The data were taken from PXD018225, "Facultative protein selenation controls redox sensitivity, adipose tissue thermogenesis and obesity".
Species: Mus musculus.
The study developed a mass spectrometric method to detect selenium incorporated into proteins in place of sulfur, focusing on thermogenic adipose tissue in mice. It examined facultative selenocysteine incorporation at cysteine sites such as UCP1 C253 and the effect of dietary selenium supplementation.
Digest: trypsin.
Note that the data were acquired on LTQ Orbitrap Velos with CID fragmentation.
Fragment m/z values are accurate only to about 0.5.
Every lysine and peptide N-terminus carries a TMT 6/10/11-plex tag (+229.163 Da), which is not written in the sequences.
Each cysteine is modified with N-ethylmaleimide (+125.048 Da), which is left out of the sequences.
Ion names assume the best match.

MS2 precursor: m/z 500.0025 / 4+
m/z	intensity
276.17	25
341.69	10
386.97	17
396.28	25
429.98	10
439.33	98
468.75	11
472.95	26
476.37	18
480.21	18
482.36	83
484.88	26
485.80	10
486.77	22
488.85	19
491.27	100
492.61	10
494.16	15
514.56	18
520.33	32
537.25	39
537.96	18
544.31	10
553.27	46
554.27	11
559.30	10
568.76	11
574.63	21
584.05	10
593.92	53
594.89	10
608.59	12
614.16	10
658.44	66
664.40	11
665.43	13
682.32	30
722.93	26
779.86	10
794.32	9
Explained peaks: 276.17 = y2 +TR, 439.33 = y3 +Y, 553.27 = y4 +N, 682.32 = y5 +E, 341.69 = y5++, 472.95 = b6++, 593.92 = b8++ +EL, 658.44 = b9++ +E, 722.93 = b10++ +E, 779.86 = b11++ +N, 794.32 = y6-NH3, 537.25 = b7++ or a3, 664.40 = y5-H2O or y10-H2O++, 554.27 = y4 isotope
Top candidate: VVHSYEELEENYTR
Reliability: high
PTMs: only the fixed ones | Chemical formula: C85[13C]4H134N21[15N]O30 | Mass error: +3.4 ppm | Intensity explained: 45% | Backbone bonds with an ion: 6 of 13 | Measured neutral mass: 1995.981 Da | Stretches of unproven order: V1-E6, E7-L8, T13-R14